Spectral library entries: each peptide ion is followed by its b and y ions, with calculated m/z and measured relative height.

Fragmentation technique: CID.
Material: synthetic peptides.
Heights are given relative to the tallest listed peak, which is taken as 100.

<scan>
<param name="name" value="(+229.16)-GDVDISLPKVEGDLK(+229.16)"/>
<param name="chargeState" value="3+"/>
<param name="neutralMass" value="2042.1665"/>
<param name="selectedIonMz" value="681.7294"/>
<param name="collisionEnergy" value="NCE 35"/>
<m_z>302.697 376.276 402.219 445.263 489.360 501.287 509.311 557.837 577.835 604.387 614.379 616.314 627.369 657.895 661.408 691.890 714.437 720.401 729.398 771.951 777.914 790.451 816.430 821.485 834.456 889.519 929.514 1017.614 1114.667 1154.662</m_z>
<I>1.0 25.0 7.0 1.0 39.0 5.0 5.0 100.0 2.0 11.0 12.0 46.0 41.0 6.0 48.0 12.0 42.0 4.0 11.0 3.0 27.0 45.0 24.0 9.0 10.0 30.0 72.0 5.0 16.0 2.0</I>
<annotation>"y3 2+" "y1" "b2" "y6 2+" "y2" "b3" "y7 2+" "y8 2+" "b9 2+" "y3" "y9 2+" "b4" "b10 2+" "y10 2+" "y4" "b11 2+" "y11 2+" "b12 2+" "b5" "y12 2+" "b13 2+" "y5" "b6" "y13 2+" "b14 2+" "y6" "b7" "y7" "y8" "b9"</annotation>
</scan>

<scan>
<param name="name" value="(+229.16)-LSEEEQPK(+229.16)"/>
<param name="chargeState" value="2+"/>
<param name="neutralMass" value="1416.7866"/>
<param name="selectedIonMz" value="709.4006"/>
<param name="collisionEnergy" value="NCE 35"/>
<m_z>343.254 376.276 430.286 473.328 559.329 601.387 688.371 730.430 817.414 859.472 945.473 988.515 1042.525 1075.547</m_z>
<I>19.0 17.0 10.0 100.0 25.0 13.0 40.0 17.0 51.0 23.0 71.0 8.0 3.0 37.0</I>
<annotation>"b1" "y1" "b2" "y2" "b3" "y3" "b4" "y4" "b5" "y5" "b6" "y6" "b7" "y7"</annotation>
</scan>

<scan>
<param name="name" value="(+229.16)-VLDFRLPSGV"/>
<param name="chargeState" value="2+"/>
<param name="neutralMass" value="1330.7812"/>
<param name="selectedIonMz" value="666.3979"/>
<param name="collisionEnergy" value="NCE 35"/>
<m_z>329.239 359.193 430.763 442.323 472.277 487.305 557.350 579.348 607.858 628.378 704.418 775.446 860.519 890.473 973.603 1003.557</m_z>
<I>8.0 5.0 9.0 5.0 2.0 4.0 100.0 2.0 2.0 1.0 2.0 96.0 2.0 4.0 1.0 10.0</I>
<annotation>"b1" "y4" "b5 2+" "b2" "y5" "b6 2+" "b3" "b8 2+" "b9 2+" "y6" "b4" "y7" "b5" "y8" "b6" "y9"</annotation>
</scan>

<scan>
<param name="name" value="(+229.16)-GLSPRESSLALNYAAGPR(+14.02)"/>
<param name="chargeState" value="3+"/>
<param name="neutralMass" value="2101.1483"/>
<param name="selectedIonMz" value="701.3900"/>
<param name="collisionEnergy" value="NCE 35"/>
<m_z>243.145 286.187 287.192 343.209 370.734 414.246 435.256 438.240 473.759 478.772 485.283 487.308 522.288 530.301 573.817 578.830 584.361 614.348 617.333 648.346 670.890 681.854 727.912 740.462 759.905 762.389 808.431 809.444 844.962 851.947 869.504 875.473 880.481 908.991 946.510 956.536 957.518 1043.568 1059.595 1146.627 1156.652 1227.689 1233.659 1340.774 1362.701 1454.816</m_z>
<I>1.0 3.0 20.0 8.0 19.0 28.0 11.0 1.0 3.0 6.0 27.0 100.0 14.0 5.0 2.0 14.0 5.0 53.0 4.0 31.0 33.0 15.0 100.0 4.0 2.0 47.0 17.0 76.0 98.0 6.0 3.0 32.0 82.0 94.0 40.0 5.0 49.0 1.0 9.0 8.0 3.0 4.0 10.0 3.0 8.0 2.0</I>
<annotation>"y5 2+" "y2" "b1" "y3" "b5 2+" "y4" "b6 2+" "y8 2+" "y9 2+" "b7 2+" "y5" "b3" "b8 2+" "y10 2+" "y11 2+" "b9 2+" "b4" "b10 2+" "y12 2+" "y6" "b11 2+" "y13 2+" "b12 2+" "b5" "y14 2+" "y7" "y15 2+" "b13 2+" "b14 2+" "y16 2+" "b6" "y8" "b15 2+" "b16 2+" "y9" "b7" "b17 2+" "b8" "y10" "y11" "b9" "b10" "y12" "b11" "y13" "b12"</annotation>
</scan>

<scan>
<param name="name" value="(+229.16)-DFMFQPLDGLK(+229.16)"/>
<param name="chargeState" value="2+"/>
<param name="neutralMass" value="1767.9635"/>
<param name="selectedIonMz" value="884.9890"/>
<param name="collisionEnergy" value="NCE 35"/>
<m_z>345.197 376.276 489.360 492.266 546.381 623.306 661.408 770.374 774.492 871.545 898.433 995.486 999.604 1108.570 1146.672 1223.597 1277.713 1280.618 1393.702 1424.781</m_z>
<I>11.0 16.0 2.0 12.0 100.0 21.0 9.0 29.0 3.0 58.0 51.0 1.0 8.0 5.0 16.0 80.0 7.0 3.0 9.0 9.0</I>
<annotation>"b1" "y1" "y2" "b2" "y3" "b3" "y4" "b4" "y5" "y6" "b5" "b6" "y7" "b7" "y8" "b8" "y9" "b9" "b10" "y10"</annotation>
</scan>

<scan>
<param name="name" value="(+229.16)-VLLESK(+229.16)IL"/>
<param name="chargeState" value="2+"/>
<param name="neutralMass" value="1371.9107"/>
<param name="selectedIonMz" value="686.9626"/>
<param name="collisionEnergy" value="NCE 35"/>
<m_z>329.239 442.323 555.407 564.873 602.444 621.415 689.476 771.481 818.518 931.603 1044.687</m_z>
<I>17.0 16.0 15.0 35.0 4.0 100.0 9.0 3.0 13.0 15.0 22.0</I>
<annotation>"b1" "b2" "b3" "b6 2+" "y3" "b7 2+" "y4" "b5" "y5" "y6" "y7"</annotation>
</scan>

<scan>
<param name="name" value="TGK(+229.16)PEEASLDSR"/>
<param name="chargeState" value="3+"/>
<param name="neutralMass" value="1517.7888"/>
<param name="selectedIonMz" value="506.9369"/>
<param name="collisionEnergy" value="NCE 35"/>
<m_z>175.119 245.635 258.671 262.151 307.197 371.718 377.178 389.190 436.240 453.712 471.758 490.262 502.238 515.274 516.334 571.816 577.294 629.330 648.331 672.846 680.867 742.430 777.374 871.472 906.416 942.509 1003.469</m_z>
<I>5.0 4.0 7.0 91.0 4.0 24.0 13.0 3.0 45.0 4.0 50.0 29.0 18.0 6.0 94.0 12.0 38.0 100.0 33.0 5.0 7.0 33.0 30.0 1.0 5.0 1.0 4.0</I>
<annotation>"y1" "y4 2+" "b3 2+" "y2" "b4 2+" "b5 2+" "y3" "y7 2+" "b6 2+" "y8 2+" "b7 2+" "y4" "y9 2+" "b8 2+" "b3" "b9 2+" "y5" "b10 2+" "y6" "b11 2+" "y10 2+" "b5" "y7" "b6" "y8" "b7" "y9"</annotation>
</scan>

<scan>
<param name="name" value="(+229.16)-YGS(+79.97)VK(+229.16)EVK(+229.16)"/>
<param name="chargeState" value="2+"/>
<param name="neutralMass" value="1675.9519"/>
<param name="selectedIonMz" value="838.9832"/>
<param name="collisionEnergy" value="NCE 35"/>
<m_z>376.276 393.234 450.255 475.344 481.326 530.860 537.293 601.815 604.387 614.359 617.253 642.870 651.349 716.322 961.645 1060.713 1073.580 1202.622 1284.733 1301.691</m_z>
<I>67.0 18.0 16.0 75.0 8.0 14.0 5.0 7.0 39.0 6.0 5.0 14.0 39.0 5.0 47.0 100.0 22.0 41.0 5.0 63.0</I>
<annotation>"y1" "b1" "b2" "y2" "y4 2+" "y5 2+" "b5 2+" "b6 2+" "y3" "y6 2+" "b3" "y7 2+" "b7 2+" "b4" "y4" "y5" "b5" "b6" "y7" "b7"</annotation>
</scan>

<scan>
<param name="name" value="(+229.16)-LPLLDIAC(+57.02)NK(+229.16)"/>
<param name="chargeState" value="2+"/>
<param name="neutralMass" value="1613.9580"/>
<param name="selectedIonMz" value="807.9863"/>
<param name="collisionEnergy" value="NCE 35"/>
<m_z>343.254 376.276 440.307 490.319 553.391 636.863 650.349 666.475 721.386 781.502 834.471 894.586 949.497 965.623 1062.582 1125.654 1175.666 1239.697 1272.718</m_z>
<I>40.0 5.0 3.0 7.0 8.0 15.0 15.0 11.0 26.0 41.0 41.0 7.0 22.0 6.0 10.0 2.0 2.0 3.0 100.0</I>
<annotation>"b1" "y1" "b2" "y2" "b3" "y9 2+" "y3" "b4" "y4" "b5" "y5" "b6" "y6" "b7" "y7" "b8" "y8" "b9" "y9"</annotation>
</scan>

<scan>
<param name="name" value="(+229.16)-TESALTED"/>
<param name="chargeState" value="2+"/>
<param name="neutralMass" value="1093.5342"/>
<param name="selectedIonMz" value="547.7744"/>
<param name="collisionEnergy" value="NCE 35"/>
<m_z>263.087 331.218 364.135 460.260 477.219 618.330 635.288 731.414 832.461 961.504</m_z>
<I>22.2 3.7 44.5 18.5 14.8 22.2 3.7 100.0 77.8 3.7</I>
<annotation>"y2" "b1" "y3" "b2" "y4" "b4" "y6" "b5" "b6" "b7"</annotation>
</scan>

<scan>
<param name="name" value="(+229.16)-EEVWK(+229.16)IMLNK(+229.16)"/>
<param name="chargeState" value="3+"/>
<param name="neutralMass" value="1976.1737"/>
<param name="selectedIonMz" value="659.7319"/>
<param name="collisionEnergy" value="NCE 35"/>
<m_z>359.213 376.276 488.255 490.319 565.834 587.324 603.403 622.376 687.896 695.936 734.443 744.438 745.470 773.403 801.460 809.991 847.527 1130.661 1243.745 1374.786 1487.870</m_z>
<I>11.0 17.0 31.0 38.0 85.0 21.0 51.0 100.0 57.0 45.0 50.0 47.0 30.0 8.0 36.0 2.0 27.0 3.0 2.0 2.0 1.0</I>
<annotation>"b1" "y1" "b2" "y2" "b5 2+" "b3" "y3" "b6 2+" "b7 2+" "y7 2+" "y4" "b8 2+" "y8 2+" "b4" "b9 2+" "y9 2+" "y5" "b5" "b6" "b7" "b8"</annotation>
</scan>

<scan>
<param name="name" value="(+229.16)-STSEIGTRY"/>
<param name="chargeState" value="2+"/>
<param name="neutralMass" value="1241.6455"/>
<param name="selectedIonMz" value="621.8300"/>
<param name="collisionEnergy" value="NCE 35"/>
<m_z>248.629 317.202 338.182 418.250 439.230 496.251 505.282 531.293 609.336 634.325 738.378 747.409 804.430 825.410 905.478 926.458</m_z>
<I>1.5 10.6 3.0 7.6 3.0 10.6 13.6 75.8 81.8 100.0 4.5 48.5 22.7 10.6 19.7 18.2</I>
<annotation>"y4 2+" "b1" "y2" "b2" "y3" "y4" "b3" "b8 2+" "y5" "b4" "y6" "b5" "b6" "y7" "b7" "y8"</annotation>
</scan>

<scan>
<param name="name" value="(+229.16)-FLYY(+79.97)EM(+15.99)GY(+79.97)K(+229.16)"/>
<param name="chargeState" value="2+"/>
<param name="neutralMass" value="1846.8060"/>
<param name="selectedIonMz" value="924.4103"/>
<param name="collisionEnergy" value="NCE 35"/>
<m_z>376.276 377.239 490.323 619.305 653.386 676.327 679.753 736.295 823.362 896.416 952.405 1025.458 1172.494 1195.435 1229.515 1358.498 1471.582 1472.545</m_z>
<I>48.0 86.0 100.0 14.0 68.0 56.0 4.0 10.0 47.0 68.0 9.0 71.0 31.0 41.0 8.0 57.0 53.0 57.0</I>
<annotation>"y1" "b1" "b2" "y2" "b3" "y3" "y7 2+" "y8 2+" "y4" "b4" "y5" "b5" "b6" "y6" "b7" "y7" "y8" "b8"</annotation>
</scan>

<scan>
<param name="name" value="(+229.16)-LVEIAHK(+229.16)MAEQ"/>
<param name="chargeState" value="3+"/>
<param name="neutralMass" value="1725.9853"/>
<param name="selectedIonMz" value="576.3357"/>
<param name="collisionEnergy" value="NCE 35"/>
<m_z>343.254 442.323 446.776 478.197 486.760 522.279 571.365 625.405 684.449 690.926 726.444 755.486 790.965 835.455 972.513</m_z>
<I>12.0 16.0 24.0 24.0 36.0 12.0 4.0 100.0 36.0 32.0 44.0 72.0 92.0 32.0 8.0</I>
<annotation>"b1" "b2" "b6 2+" "y4" "y6 2+" "y7 2+" "b3" "b7 2+" "b4" "b8 2+" "b9 2+" "b5" "b10 2+" "y5" "y6"</annotation>
</scan>